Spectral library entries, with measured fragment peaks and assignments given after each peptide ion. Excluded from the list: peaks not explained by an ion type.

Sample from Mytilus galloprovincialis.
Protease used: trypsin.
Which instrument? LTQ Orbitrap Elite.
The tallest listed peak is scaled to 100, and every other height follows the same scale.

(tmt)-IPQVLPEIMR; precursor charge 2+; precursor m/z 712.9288
158.093   3 = y1-NH3
175.119   13 = y1
230.170   100 = intact tag
289.134   5 = y2-NH3
306.161   3 = y2
315.259   35 = a1
325.187   28 = PQV internal
340.187   11 = LPE internal
343.254   21 = b1
402.217   3 = y3-NH3
419.245   4 = y3
438.271   13 = PQVL internal
568.367   8 = b3
628.313   7 = y5-NH3
639.444   4 = a4
645.340   16 = y5
667.433   8 = b4
758.423   6 = y6
780.520   5 = b5
857.492   7 = y7
985.549   3 = y8
1082.603   58 = y9
Certainty: confident, 99%

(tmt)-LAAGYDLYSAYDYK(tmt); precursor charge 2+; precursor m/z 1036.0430
136.076   18 = immonium Y
230.170   100 = intact tag
315.259   30 = a1
336.119   6 = GYD internal
343.254   35 = b1
376.276   18 = y1
386.296   7 = a2
407.156   4 = AGYD internal
414.292   35 = b2
457.334   5 = a3
485.327   16 = b3
539.339   25 = y2
542.350   16 = b4
654.364   8 = y3
677.417   7 = a5
705.413   7 = b5
817.426   5 = y4
820.439   47 = b6
888.461   4 = y5
933.523   5 = b7
975.498   7 = y6
Certainty: confident, 99%